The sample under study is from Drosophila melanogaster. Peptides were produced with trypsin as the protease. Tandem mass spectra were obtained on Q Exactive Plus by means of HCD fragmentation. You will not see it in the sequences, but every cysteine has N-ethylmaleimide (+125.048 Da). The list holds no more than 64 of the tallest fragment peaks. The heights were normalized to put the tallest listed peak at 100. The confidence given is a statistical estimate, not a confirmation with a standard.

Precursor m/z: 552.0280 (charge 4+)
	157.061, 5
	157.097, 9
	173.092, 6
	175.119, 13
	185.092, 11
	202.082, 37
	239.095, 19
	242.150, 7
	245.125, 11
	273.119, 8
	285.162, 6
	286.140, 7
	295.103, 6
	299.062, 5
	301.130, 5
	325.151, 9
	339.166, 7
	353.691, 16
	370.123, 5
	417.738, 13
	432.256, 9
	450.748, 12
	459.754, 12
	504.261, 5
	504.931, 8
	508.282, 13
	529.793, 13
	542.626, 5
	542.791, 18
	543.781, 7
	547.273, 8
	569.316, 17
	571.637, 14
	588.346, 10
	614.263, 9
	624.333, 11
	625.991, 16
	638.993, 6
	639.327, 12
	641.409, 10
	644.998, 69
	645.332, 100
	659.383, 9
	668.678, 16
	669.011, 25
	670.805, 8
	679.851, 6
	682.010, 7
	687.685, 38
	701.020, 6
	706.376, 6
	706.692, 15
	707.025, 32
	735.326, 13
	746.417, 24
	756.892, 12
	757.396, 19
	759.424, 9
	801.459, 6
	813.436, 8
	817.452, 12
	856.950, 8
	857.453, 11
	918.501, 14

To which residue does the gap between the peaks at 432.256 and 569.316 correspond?
The interval measures 137.060 and matches histidine (H), residue mass 137.059.

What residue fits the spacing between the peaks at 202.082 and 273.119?
Gap 71.037: alanine (A), residue mass 71.037.

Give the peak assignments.
internal-GV 157.10, y1 175.12, b3 202.08, internal-QL 242.15, a4 245.13, b4 273.12, y5(2+) 285.16, y6(2+) 353.69, y7(2+) 417.74, y4 432.26, y13(3+) 504.93, y14(3+) 542.63, y5 569.32, y15(3+) 571.64, y11(2+) 624.33, y16(3+) 625.99, y17(3+) 645.00, y17(3+) M+1 645.33, y18(3+) 668.68, y18(3+) M+1 669.01, y12-NH3(2+) 679.85, y19(3+) 687.69, y6 706.38, y20(3+) 706.69, y20(3+) M+1 707.03, y13(2+) 756.89, y13(2+) M+1 757.40, y14(2+) 813.44, y15(2+) 856.95, y15(2+) M+1 857.45

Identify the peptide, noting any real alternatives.
1. SGGAGYSLHQLQGDKHHGVTR (0.99)